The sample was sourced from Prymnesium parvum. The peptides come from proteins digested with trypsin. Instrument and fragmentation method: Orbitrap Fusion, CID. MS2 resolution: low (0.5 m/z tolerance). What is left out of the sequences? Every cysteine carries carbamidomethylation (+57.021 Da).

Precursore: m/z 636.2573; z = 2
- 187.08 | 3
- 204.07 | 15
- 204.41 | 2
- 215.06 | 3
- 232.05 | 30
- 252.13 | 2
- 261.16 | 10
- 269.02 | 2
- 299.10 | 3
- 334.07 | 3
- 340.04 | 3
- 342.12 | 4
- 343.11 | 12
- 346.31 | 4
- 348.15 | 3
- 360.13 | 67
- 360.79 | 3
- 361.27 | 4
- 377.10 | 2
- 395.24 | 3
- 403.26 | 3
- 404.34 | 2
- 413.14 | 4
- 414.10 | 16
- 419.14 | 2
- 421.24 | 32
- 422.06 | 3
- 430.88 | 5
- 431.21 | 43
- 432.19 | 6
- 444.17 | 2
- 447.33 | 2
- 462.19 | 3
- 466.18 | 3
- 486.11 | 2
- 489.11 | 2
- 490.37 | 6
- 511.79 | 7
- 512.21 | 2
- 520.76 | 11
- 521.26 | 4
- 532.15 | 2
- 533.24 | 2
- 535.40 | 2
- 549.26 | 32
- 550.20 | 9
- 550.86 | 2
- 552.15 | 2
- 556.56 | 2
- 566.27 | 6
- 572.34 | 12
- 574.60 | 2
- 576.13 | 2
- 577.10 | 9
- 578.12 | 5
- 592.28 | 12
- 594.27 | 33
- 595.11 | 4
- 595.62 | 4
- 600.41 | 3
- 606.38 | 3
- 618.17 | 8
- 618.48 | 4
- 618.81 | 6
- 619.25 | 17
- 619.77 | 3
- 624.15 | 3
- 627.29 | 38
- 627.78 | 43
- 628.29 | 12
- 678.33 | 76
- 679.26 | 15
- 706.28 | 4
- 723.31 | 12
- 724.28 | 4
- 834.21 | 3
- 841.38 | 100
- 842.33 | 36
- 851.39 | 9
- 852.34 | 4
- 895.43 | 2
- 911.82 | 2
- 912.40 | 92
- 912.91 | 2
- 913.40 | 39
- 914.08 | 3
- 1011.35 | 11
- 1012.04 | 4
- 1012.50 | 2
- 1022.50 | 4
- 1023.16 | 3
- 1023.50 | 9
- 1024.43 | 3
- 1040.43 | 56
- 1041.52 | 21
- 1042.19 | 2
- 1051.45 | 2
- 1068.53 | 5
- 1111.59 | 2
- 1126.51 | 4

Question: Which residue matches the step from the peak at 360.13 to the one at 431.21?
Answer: Peak-to-peak difference 71.08; matches alanine (A), residue mass 71.04.

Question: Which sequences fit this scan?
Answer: CAQAYEQCGGK [near certain, 99%]

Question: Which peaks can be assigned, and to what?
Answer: 841.38 (y7), 912.40 (y8), 678.33 (y6), 360.13 (b3), 1040.43 (y9), 431.21 (b4), 627.29 (p-H2O(2+)), 842.33 (y7 iso1), 594.27 (b5), 549.26 (y5), 421.24 (y4), 232.05 (b2), 1041.52 (y9 iso1), 414.10 (b4-NH3), 204.07 (a2 or y2), 679.26 (y6 iso1), 723.31 (b6), 343.11 (b3-NH3), 520.76 (y9(2+)), 1011.35 (b8), 261.16 (y3), 1023.50 (y9-NH3), 550.20 (y5 iso1), 851.39 (b7), 432.19 (b4 iso1), 566.27 (a5), 1068.53 (b9), 706.28 (b6-NH3), 595.11 (b5 iso1), 852.34 (b7 iso1), 1022.50 (y9-H2O), 342.12 (b3-H2O), 724.28 (b6 iso1), 413.14 (b4-H2O), 422.06 (y4 iso1), 187.08 (y2-NH3), 1024.43 (y9-NH3 iso1), 1111.59 (y10), 1051.45 (b9-NH3)

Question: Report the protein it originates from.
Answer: CBM1 domain-containing protein (AB1Y20_011155, A0AB34IL09), residues 107 to 117.

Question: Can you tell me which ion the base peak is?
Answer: The peak at m/z 841.38 belongs to y7, i.e. the last 7 residues (YEQCGGK), charge 1+.